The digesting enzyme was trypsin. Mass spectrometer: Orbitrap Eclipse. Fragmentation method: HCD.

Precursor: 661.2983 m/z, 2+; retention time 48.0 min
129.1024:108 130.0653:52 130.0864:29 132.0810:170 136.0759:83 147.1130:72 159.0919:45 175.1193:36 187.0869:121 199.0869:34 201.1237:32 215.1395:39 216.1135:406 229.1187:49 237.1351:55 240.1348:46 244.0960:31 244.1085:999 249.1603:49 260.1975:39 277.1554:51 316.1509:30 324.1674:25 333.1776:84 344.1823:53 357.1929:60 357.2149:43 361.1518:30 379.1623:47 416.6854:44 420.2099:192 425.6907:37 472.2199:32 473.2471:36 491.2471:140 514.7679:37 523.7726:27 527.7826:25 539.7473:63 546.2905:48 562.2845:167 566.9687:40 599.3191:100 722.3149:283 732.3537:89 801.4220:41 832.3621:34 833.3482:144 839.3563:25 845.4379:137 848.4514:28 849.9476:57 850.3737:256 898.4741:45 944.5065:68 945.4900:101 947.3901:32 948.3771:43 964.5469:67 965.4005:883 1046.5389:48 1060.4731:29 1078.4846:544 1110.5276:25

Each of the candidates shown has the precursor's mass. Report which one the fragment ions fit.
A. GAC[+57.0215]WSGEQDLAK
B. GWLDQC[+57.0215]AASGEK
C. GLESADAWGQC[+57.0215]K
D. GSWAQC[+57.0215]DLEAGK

B = GWLDQC[+57.0215]AASGEK.

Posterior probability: 0.99
Peak assignments: 244.1085 is b2 | 965.4005 is y9 | 1078.4846 is y10 | 216.1135 is a2 | 722.3149 is y7 | 850.3737 is y8 | 420.2099 is y4 | 562.2845 is y6 | 833.3482 is y8-NH3 | 491.2471 is y5 | 129.1024 is y1-H2O | 333.1776 is y3 | 147.1130 is y1 | 539.7473 is y10 2+ | 357.1929 is b3 | 229.1187 is LD internal | 159.0919 is imm(W) | 416.6854 is y8-H2O 2+ | 948.3771 is y9-NH3 | 425.6907 is y8 2+ | 832.3621 is y8-H2O | 201.1237 is LD-CO internal | 472.2199 is b4 | 947.3901 is y9-H2O | 316.1509 is y3-NH3 | 1060.4731 is y10-H2O | 130.0864 is y1-NH3